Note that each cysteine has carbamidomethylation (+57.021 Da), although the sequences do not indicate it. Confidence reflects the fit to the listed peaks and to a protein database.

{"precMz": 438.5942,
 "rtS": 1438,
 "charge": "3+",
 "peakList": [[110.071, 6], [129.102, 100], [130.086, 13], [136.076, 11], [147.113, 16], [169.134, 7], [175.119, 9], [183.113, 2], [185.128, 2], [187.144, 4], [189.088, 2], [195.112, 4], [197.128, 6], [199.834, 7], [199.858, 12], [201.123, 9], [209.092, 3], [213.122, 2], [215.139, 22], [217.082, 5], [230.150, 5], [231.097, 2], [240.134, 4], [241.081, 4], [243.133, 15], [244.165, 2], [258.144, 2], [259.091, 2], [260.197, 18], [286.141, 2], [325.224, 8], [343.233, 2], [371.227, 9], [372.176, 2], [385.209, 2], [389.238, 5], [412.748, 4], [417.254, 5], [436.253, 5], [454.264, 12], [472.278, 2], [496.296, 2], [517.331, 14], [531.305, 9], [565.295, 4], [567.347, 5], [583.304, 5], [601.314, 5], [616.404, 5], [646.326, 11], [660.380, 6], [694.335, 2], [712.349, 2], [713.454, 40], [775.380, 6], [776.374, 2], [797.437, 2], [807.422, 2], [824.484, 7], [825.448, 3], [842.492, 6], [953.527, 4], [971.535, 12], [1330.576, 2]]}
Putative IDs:
  TKIEEPVKEIK	99%
Modifications: none; Formula: C59H104N14O19; Calculated monoisotopic mass: 1312.7602 Da; Precursor mass error: +0.4 ppm; Share of listed intensity explained: 59%; Bonds covered: 9 of 10; Protein match: Membrane-associated progesterone receptor component 1 (413164, A0A7M7R8M4); Position in protein: 55-65; Measured neutral mass: 1312.761 Da; Order not fixed by the main ion series: T1-K2
Ion assignments: y1-H2O+ = 129.102, y6+ = 713.454, y2+ = 260.197, y1+ = 147.113, y4+ = 517.331, y1-NH3+ = 130.086, y8+ = 971.535, b4-H2O+ = 454.264, y3-H2O+ = 371.227, b3-H2O+ = 325.224, y7-H2O+ = 824.484, y7+ = 842.492, b5-H2O+ = 583.304, y3+ = 389.238, b2+ = 230.150, y5+ = 616.404, int. PVKEI = 567.347, b5+ = 601.314, y8-H2O+ = 953.527, y7-H2O++ = 412.748, b3+ = 343.233, b2-NH3+ = 213.122, b4+ = 472.278, int. IEE = 372.176, b7+ = 797.437

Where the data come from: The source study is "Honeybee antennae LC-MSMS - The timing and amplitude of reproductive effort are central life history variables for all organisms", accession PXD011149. The analysed material came from Apis mellifera. Digest: trypsin. Tandem mass spectra were obtained on Q Exactive.